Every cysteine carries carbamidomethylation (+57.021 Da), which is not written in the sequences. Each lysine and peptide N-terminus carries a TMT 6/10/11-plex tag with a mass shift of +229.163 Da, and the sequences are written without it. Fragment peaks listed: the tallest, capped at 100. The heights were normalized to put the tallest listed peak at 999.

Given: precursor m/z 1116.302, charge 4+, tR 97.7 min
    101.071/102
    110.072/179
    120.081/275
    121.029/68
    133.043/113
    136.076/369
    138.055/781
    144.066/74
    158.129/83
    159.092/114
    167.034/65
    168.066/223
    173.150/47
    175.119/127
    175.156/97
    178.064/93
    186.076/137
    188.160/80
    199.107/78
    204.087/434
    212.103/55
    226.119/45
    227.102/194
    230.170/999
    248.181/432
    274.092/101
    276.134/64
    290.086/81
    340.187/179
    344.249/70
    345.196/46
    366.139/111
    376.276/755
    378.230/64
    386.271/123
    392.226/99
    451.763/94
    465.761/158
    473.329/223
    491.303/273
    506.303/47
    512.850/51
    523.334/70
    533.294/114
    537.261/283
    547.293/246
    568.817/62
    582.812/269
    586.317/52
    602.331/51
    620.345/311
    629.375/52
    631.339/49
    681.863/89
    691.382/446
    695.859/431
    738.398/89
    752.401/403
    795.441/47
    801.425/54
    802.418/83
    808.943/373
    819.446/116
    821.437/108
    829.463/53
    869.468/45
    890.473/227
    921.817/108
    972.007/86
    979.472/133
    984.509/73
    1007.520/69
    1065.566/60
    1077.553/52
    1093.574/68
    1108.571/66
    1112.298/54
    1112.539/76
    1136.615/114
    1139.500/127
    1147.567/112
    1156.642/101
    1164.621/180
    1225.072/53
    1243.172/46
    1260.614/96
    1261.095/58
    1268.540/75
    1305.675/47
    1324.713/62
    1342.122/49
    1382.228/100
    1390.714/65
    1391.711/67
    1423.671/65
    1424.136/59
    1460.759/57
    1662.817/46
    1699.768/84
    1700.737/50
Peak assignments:
376.276 → y1
491.303 → y2
620.345 → y3
691.382 → y4
819.446 → y5
979.472 → y6
1139.500 → y7
1268.540 → y8
1699.768 → y12
1225.072 → y16++
1260.614 → y17++
1342.122 → y18++
1423.671 → y19++
386.271 → b1
523.334 → b2
392.226 → b4++
465.761 → b5++
1093.574 → b6
547.293 → b6++
1164.621 → b7
582.812 → b7++
631.339 → b8++
1390.714 → b9
695.859 → b9++
752.401 → b10++
808.943 → b11++
890.473 → b12++
972.007 → b13++
1007.520 → b14++
1243.172 → b16++
1324.713 → b17++
1382.228 → b18++
921.817 → b18+++
1065.566 → b22+++
1108.571 → b23+++
602.331 → y3-H2O
801.425 → y5-H2O
802.418 → y5-NH3
506.303 → b2-NH3
1136.615 → a7
199.107 → int PE-CO
227.102 → int PE
276.134 → int FQ
340.187 → int PEL
101.071 → Q immonium
110.072 → H immonium
120.081 → F immonium
133.043 → C(cam) immonium
136.076 → Y immonium
230.170 → whole tag
1391.711 → b9 M+1
Best match: RHPYFYAPELLYYANKYN[Deamidated]GVFQECCQAEDK
Confidence in the match: highly likely
PTMs: deamidation on N18
Chemical formula: C196[13C]12H300N45[15N]3O57S2
Theoretical neutral mass: 4461.1807 Da
Explained intensity: 62%
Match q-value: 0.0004
From protein: Albumin (ALB, P02769)
Residues: 168-197

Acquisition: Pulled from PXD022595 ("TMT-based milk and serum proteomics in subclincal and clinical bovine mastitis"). The material is from Bos taurus. Recorded for this sample: material: serum. Digested with trypsin. Recorded on Q Exactive.